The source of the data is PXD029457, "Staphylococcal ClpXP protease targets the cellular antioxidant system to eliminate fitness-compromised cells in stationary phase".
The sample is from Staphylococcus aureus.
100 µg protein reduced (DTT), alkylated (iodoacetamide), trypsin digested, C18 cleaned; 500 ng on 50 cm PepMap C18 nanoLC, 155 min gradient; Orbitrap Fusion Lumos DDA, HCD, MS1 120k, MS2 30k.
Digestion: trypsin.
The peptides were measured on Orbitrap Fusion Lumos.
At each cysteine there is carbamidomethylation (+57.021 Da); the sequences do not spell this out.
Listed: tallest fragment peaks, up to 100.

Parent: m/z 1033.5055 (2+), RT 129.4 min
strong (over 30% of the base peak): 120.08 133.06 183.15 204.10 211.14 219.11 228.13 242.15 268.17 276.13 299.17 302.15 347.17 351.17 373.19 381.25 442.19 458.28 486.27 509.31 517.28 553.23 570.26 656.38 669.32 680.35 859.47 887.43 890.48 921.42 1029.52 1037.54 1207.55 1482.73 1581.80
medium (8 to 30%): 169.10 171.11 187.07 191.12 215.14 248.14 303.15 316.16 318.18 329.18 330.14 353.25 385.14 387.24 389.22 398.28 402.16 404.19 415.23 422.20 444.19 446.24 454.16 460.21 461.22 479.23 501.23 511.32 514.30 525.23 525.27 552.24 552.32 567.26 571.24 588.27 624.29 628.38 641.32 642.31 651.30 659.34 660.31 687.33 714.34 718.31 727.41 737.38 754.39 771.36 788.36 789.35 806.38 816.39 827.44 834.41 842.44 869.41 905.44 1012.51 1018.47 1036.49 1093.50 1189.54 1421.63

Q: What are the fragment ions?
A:
y_1 133.06
y_2 204.10
y_3 351.17
y_4 479.23
y_8 859.47
b_2 228.13
b_3 329.18
b_5 501.23
b_6 588.27
b_7 687.33
b_8 834.41
b_9 905.44
b_10 1036.49
b_11 1093.50
b_12 1207.55
y_2-NH3 187.07
y_4-H2O 461.22
y_8-NH3 842.44
b_6-H2O 570.26
b_6-NH3 571.24
b_7-H2O 669.32
b_8-H2O 816.39
b_9-H2O 887.43
b_10-H2O 1018.47
b_12-H2O 1189.54
int. PLG 268.17
int. GLQ 299.17
int. VFA 318.18
int. QFA 347.17
int. PLGL 381.25
int. LQF 389.22
int. QTGD 402.16
int. GLQF 446.24
int. PLGLQ 509.31
int. PLGLQF 656.38
imm(F) 120.08

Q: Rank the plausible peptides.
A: VQTGDSVFAMGNPLGLQFAN (almost certain)